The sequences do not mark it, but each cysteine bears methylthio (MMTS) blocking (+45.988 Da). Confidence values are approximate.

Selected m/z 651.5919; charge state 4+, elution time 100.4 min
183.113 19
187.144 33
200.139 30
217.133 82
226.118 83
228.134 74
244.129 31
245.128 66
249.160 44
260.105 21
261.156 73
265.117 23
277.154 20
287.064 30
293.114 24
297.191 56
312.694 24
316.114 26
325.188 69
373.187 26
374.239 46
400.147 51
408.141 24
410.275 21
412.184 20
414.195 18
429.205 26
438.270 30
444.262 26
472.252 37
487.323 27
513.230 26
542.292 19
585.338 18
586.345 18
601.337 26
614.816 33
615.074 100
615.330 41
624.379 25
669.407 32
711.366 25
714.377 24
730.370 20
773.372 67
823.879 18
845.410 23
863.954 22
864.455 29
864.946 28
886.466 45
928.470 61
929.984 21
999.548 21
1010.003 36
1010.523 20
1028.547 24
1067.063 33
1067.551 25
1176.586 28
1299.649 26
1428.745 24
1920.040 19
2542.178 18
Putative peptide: FPAGVLYEDAIKDGQILCHLINK
Certainty: 0.99
Other contenders: none
Formula: C118H187N29O33S2; Calculated monoisotopic mass: 2602.3288 Da; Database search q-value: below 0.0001; Source protein: Transgelin (LOC103518515, A0A1S3DH29); Position in protein: 35-57; Protein's organism: Diaphorina citri; Precursor neutral mass: 2602.338 Da; Residues the ladder does not order: F1-P2, A3-G4, D9-I11, D13-Q15, N22-K23
Assignments:
183.113 19 ?
187.144 33 ?
200.139 30 ?
217.133 82 a2
226.118 83 internal PAG
228.134 74 internal AGV
244.129 31 y2-NH3
245.128 66 b2
249.160 44 ?
260.105 21 ?
261.156 73 y2
265.117 23 ?
277.154 20 ?
287.064 30 ?
293.114 24 ?
297.191 56 ?
312.694 24 y5^2
316.114 26 internal EDA
325.188 69 internal PAGV
373.187 26 b4
374.239 46 y3
400.147 51 internal LCH
408.141 24 internal YED
410.275 21 ?
412.184 20 ?
414.195 18 internal DGQI
429.205 26 internal KDGQ
438.270 30 internal PAGVL
444.262 26 a5
472.252 37 b5
487.323 27 y4
513.230 26 internal ILCH
542.292 19 ?
585.338 18 b6
586.345 18 ?
601.337 26 internal PAGVLY
614.816 33 ?
615.074 100 ?
615.330 41 ?
624.379 25 y5
669.407 32 ?
711.366 25 y18^3
714.377 24 y12^2
730.370 20 ?
773.372 67 y6
823.879 18 ?
845.410 23 ?
863.954 22 y15^2
864.455 29 y15^2 M+1
864.946 28 ?
886.466 45 y7
928.470 61 y16^2
929.984 21 ?
999.548 21 y8
1010.003 36 y17^2
1010.523 20 ?
1028.547 24 ?
1067.063 33 ?
1067.551 25 ?
1176.586 28 b11
1299.649 26 y11
1428.745 24 ?
1920.040 19 ?
2542.178 18 ?

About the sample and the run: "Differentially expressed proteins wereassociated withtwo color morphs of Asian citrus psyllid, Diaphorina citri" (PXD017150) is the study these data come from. Organism of origin: Diaphorina citri. Enzyme used for proteolysis: trypsin. Measured on Q Exactive.